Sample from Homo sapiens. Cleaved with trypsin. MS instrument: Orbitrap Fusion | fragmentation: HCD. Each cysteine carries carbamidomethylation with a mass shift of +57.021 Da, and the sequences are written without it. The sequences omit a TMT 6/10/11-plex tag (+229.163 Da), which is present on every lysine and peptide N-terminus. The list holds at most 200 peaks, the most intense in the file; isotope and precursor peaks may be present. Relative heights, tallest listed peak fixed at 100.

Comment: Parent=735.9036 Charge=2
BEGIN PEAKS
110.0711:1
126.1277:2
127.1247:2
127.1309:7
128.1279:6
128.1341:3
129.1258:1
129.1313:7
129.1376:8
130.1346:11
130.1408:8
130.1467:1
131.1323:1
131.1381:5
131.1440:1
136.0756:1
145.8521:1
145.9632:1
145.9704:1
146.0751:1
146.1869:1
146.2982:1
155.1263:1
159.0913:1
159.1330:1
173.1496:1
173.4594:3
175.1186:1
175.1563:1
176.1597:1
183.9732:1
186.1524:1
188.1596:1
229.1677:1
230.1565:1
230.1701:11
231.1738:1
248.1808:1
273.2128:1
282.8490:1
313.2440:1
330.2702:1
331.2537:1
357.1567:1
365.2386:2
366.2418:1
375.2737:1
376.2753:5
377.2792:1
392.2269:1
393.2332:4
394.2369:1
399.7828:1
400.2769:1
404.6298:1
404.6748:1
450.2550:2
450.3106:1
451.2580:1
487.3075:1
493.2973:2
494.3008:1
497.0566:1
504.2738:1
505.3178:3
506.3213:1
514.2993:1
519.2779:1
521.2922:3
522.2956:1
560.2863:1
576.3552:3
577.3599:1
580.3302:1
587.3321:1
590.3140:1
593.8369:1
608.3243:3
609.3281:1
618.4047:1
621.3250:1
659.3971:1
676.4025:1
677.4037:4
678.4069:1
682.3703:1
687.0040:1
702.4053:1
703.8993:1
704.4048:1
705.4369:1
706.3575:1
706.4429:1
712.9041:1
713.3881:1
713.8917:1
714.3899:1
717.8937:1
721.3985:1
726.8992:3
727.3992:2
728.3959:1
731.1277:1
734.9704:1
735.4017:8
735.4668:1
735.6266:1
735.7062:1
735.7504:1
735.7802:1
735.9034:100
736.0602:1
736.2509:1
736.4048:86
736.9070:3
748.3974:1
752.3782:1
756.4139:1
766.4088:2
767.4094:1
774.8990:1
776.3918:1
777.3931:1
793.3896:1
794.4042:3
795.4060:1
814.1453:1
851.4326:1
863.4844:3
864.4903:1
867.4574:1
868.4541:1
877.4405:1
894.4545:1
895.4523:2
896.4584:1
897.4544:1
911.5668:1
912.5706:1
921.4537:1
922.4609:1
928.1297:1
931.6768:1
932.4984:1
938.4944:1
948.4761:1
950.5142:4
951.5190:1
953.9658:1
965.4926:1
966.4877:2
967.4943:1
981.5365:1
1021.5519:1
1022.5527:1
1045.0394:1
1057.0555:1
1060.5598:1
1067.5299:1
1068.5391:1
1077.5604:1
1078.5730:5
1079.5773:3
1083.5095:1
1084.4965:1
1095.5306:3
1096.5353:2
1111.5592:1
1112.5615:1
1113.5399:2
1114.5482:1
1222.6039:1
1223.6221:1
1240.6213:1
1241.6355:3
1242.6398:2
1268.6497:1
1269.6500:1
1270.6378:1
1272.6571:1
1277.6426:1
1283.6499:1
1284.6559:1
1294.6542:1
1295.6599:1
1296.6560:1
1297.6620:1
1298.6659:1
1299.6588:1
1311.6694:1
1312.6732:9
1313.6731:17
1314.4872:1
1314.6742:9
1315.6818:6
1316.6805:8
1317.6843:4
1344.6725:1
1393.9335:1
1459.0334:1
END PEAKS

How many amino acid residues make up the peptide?
The peptide is 9 residues long.

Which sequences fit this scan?
YGASWTAEK
Estimated confidence: very high

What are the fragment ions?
{"376.2753": "y1 +K", "505.3178": "y2 +E", "576.3552": "y3 +A", "677.4037": "y4 +T", "863.4844": "y5 +W", "950.5142": "y6 +S", "1021.5519": "y7 +A", "1078.5730": "y8 +G", "393.2332": "b1 +Y", "450.2550": "b2 +G", "521.2922": "b3 +A", "608.3243": "b4 +S", "794.4042": "b5 +W", "895.4523": "b6 +T", "966.4877": "b7 +A", "1095.5306": "b8 +E", "487.3075": "y2-H2O", "659.3971": "y4-H2O", "932.4984": "y6-H2O", "1060.5598": "y8-H2O", "590.3140": "b4-H2O", "776.3918": "b5-H2O", "877.4405": "b6-H2O", "948.4761": "b7-H2O", "365.2386": "a1", "493.2973": "a3", "580.3302": "a4", "766.4088": "a5", "867.4574": "a6", "938.4944": "a7", "1067.5299": "a8", "726.8992": "precursor-H2O²⁺", "735.9034": "precursor²⁺", "136.0756": "imm Y", "159.0913": "imm W", "230.1701": "cleaved tag", "126.1277": "tag reporter", "127.1247": "tag reporter", "127.1309": "tag reporter", "128.1279": "tag reporter", "128.1341": "tag reporter", "129.1258": "tag reporter", "129.1313": "tag reporter", "129.1376": "tag reporter", "130.1346": "tag reporter", "130.1408": "tag reporter", "130.1467": "tag reporter", "131.1323": "tag reporter", "131.1381": "tag reporter", "131.1440": "tag reporter", "231.1738": "cleaved tag isotope", "366.2418": "a1 isotope", "377.2792": "y1 isotope", "394.2369": "b1 isotope", "451.2580": "b2 isotope", "494.3008": "a3 isotope", "506.3213": "y2 isotope", "522.2956": "b3 isotope", "577.3599": "y3 isotope", "609.3281": "b4 isotope", "678.4069": "y4 isotope", "727.3992": "precursor-H2O²⁺ isotope", "736.4048": "precursor²⁺ isotope", "736.9070": "precursor²⁺ 2nd isotope", "767.4094": "a5 isotope", "777.3931": "b5-H2O isotope", "795.4060": "b5 isotope", "864.4903": "y5 isotope", "868.4541": "a6 isotope", "896.4584": "b6 isotope", "897.4544": "b6 2nd isotope", "951.5190": "y6 isotope", "967.4943": "b7 isotope", "1022.5527": "y7 isotope", "1068.5391": "a8 isotope", "1079.5773": "y8 isotope", "1096.5353": "b8 isotope"}